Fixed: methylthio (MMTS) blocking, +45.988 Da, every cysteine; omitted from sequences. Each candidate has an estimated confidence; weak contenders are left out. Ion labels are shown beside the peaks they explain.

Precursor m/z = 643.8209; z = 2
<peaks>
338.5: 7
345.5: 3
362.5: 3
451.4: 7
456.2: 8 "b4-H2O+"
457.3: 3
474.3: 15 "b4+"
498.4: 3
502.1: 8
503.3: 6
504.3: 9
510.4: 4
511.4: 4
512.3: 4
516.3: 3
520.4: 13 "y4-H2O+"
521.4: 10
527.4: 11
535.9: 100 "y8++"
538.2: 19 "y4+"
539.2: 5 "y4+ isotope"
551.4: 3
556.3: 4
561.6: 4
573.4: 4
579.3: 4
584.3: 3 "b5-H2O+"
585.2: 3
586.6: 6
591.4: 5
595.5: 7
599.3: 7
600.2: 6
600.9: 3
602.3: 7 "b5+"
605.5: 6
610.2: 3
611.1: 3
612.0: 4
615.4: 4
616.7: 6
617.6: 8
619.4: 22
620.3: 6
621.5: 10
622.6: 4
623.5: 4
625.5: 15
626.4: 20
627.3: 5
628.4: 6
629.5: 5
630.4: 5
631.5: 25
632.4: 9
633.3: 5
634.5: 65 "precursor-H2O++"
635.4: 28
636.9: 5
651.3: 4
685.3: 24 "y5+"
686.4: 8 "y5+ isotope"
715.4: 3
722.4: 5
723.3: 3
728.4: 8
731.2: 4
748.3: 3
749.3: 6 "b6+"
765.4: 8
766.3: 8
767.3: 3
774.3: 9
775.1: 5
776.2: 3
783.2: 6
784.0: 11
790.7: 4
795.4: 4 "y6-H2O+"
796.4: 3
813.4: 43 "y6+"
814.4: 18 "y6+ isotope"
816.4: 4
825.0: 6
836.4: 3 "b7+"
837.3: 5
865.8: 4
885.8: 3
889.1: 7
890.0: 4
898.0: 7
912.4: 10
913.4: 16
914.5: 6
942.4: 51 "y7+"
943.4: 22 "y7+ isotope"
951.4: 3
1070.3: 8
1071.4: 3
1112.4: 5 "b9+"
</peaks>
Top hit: SEKEQFSLYR
P(correct): 99%
PTMs: none; Explained intensity: 44%; Bonds covered: 7 of 9; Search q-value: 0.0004; Protein: Reticulocalbin-3 (BEMITA_LOCUS5919, A0A9P0A995); Location: 256-265; Protein's organism: Bemisia tabaci; Residues whose order the peaks leave open: S1-E2, L8-Y9

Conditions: Sample origin: Bemisia tabaci. Sample details: material: whole adult insects; medium: cotton seedlings. Digestion of the proteins employed trypsin. What were the spectra measured on? LTQ Orbitrap Velos. Fragment m/z values are accurate only to about 0.5.